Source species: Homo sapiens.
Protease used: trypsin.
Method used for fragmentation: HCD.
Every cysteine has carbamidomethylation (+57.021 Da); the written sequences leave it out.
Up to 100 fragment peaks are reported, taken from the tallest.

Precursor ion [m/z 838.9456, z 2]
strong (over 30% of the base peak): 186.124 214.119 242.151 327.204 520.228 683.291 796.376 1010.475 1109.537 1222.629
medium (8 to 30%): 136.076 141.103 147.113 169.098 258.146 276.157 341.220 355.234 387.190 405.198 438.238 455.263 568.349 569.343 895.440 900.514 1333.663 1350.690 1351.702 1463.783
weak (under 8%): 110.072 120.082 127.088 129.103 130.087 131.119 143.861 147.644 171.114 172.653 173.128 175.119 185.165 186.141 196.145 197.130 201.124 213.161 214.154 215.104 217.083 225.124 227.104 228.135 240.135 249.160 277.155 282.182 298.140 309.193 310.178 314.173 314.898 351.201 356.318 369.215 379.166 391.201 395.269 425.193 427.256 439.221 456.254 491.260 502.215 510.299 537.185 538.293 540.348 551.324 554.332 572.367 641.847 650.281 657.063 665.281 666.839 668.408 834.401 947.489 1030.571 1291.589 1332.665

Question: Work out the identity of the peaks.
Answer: y1 +K at 147.113, y2 +E at 276.157, y3 +E at 405.198, y4 +N[Deamidated] at 520.228, y5 +Y at 683.291, y6 +L at 796.376, y7 +V at 895.440, y8 +D at 1010.475, y9 +V at 1109.537, y10 +L at 1222.629, y11 +Q at 1350.690, y12 +I at 1463.783, b2 +NV at 214.119, b3 +I at 327.204, b4 +Q at 455.263, b5 +L at 568.349, y1-H2O at 129.103, y1-NH3 at 130.087, y2-H2O at 258.146, y3-H2O at 387.190, y4-H2O at 502.215, y5-H2O at 665.281, y7-H2O^2 at 439.221, y11-H2O at 1332.665, y11-NH3 at 1333.663, y11-H2O^2 at 666.839, b3-H2O at 309.193, b3-NH3 at 310.178, b4-NH3 at 438.238, b5-NH3 at 551.324, a2 at 186.124, VI-CO internal at 185.165, VI internal at 213.161, IQ-CO internal at 214.154, VD internal at 215.104, IQ internal at 242.151, LY-CO internal at 249.160, LY internal at 277.155, VDV internal at 314.173, VIQ internal at 341.220, IQL internal at 355.234, LVDV internal at 427.256, YN[Deamidated]EE internal at 537.185, imm. Y at 136.076, y11 13C at 1351.702

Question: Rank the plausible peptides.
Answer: NVIQLVDVLYN[Deamidated]EEK (confidence 99%)

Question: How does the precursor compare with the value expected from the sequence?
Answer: theoretical_mz=838.9407; error=+5.8 ppm.

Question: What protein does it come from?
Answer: Serine/threonine-protein kinase STK11 (STK11, Q15831), residues 109 to 122.

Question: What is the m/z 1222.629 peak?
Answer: Peak m/z 1222.629 -> y10: the last 10 residues (LVDVLYNEEK), charge 1+.

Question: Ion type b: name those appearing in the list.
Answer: b2, b3, b4 and b5.